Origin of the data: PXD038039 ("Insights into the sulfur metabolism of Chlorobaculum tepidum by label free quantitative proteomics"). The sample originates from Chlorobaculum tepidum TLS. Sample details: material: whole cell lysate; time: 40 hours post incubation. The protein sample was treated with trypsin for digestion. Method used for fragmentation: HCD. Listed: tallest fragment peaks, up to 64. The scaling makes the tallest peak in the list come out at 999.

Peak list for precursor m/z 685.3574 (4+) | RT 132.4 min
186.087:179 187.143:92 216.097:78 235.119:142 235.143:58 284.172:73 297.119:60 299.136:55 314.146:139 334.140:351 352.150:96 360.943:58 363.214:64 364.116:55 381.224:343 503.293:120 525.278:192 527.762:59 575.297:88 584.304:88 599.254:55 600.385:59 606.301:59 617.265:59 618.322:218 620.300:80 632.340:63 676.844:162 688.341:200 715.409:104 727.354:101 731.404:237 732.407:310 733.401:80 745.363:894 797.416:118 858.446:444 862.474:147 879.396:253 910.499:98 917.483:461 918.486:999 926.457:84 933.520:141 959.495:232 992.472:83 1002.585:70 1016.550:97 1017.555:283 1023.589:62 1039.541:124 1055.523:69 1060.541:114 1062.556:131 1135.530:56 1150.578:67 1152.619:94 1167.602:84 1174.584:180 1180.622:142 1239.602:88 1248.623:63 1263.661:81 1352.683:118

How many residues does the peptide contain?
25 residues in total.

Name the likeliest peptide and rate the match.
NAQEIDDRPSLIIVNTTIGYGSPHK
Confidence: 99%

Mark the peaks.
b2: 186.09
y2: 284.17
b3-NH3: 297.12
b3: 314.15
y3-H2O: 363.21
y3: 381.22
y5: 525.28
b11²⁺: 620.30
b12²⁺: 676.84
y6: 688.34
y7-H2O: 727.35
y7: 745.36
y8: 858.45
y9: 959.50
y10: 1060.54
y11: 1174.58
b11: 1239.60
b12: 1352.68
Probably co-isolated: GIVHDNQDIEAFDNVVIR (3+), giving y5 600.39, y6 715.41, y7 862.47, b8 879.40, y8 933.52, y9 1062.56